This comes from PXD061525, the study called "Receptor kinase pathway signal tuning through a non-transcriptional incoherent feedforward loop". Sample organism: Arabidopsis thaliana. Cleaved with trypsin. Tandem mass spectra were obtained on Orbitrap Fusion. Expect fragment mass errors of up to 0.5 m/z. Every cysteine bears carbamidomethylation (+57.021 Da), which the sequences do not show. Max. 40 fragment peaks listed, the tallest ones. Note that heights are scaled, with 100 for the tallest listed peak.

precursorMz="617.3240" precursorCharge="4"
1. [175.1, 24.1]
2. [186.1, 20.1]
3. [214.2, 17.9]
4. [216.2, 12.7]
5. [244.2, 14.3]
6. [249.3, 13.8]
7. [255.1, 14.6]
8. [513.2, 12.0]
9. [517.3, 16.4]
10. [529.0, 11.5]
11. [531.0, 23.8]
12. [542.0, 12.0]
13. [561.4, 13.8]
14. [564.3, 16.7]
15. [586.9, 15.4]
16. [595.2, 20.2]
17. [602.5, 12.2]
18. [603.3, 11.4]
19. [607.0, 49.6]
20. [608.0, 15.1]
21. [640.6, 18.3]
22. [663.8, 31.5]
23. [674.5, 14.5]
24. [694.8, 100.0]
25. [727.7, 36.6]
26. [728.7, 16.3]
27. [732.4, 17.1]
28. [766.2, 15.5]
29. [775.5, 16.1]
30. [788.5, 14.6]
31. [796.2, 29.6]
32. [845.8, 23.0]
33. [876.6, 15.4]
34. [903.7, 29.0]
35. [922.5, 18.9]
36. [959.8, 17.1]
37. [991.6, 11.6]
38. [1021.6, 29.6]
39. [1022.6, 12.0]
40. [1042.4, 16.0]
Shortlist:
1. NGTIYLDVHKLPERPQSDLDR, 0.99
Modifications: none; Intensity explained: 47%; Neutral mass: 2465.267 Da
Fragment assignments: {"y17³⁺": 694.8, "y10²⁺": 607.0, "y12²⁺": 727.7, "y11²⁺": 663.8, "y13²⁺": 796.2, "y1": 175.1, "y14²⁺": 845.8, "b16-H2O²⁺": 922.5, "y16²⁺": 959.8, "y14³⁺": 564.3, "b8": 876.6, "b3-H2O": 255.1, "y15³⁺": 602.5}